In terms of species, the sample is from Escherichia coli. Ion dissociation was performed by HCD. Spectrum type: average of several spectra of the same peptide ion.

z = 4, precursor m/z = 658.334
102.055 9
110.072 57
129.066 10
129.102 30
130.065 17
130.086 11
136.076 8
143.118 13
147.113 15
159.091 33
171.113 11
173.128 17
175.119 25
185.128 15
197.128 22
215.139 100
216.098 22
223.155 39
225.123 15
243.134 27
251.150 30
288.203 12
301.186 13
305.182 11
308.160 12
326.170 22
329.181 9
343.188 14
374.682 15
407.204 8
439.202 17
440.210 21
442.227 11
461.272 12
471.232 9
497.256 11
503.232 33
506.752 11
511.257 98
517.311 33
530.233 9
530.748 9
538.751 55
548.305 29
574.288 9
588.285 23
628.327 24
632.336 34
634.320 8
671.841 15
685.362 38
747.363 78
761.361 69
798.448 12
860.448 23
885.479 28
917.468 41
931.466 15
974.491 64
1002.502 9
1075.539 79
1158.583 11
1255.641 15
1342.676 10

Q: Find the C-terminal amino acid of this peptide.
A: Lysine, i.e. K.

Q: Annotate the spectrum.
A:
- y1 +K, 147.11
- y3 +GT, 305.18
- y5 +GV, 461.27
- y6 +S, 548.31
- y7 +H, 685.36
- y7^2+, 343.19
- y8 +I, 798.45
- y9 +S, 885.48
- y11 +SW, 1158.58
- y12 +P, 1255.64
- y12^2+, 628.33
- y13 +S, 1342.68
- y13^2+, 671.84
- b2 +HI, 251.15
- b4 +VM(+15.99), 497.26
- b6^2+ +HN, 374.68
- b7^2+ +E, 439.20
- b8^2+ +Q, 503.23
- b9^2+ +A, 538.75
- b10^2+ +V, 588.29
- y1-18, 129.10
- y1-17, 130.09
- b9-17^2+, 530.23
- a2, 223.16
- immonium E, 102.06
- immonium H, 110.07
- immonium W, 159.09

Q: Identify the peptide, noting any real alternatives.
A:
1. HIVM(+15.99)HNEQAVISPSWSIHSGVGTK	99%

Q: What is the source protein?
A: 4-deoxy-L-threo-5-hexosulose-uronate ketol-isomerase (kduI, Q46938), residues 228 to 251.

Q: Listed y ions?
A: y1, y3, y5, y6, y7, y8, y9, y11, y12 and y13.

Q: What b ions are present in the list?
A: b2, b4, b6, b7, b8, b9 and b10.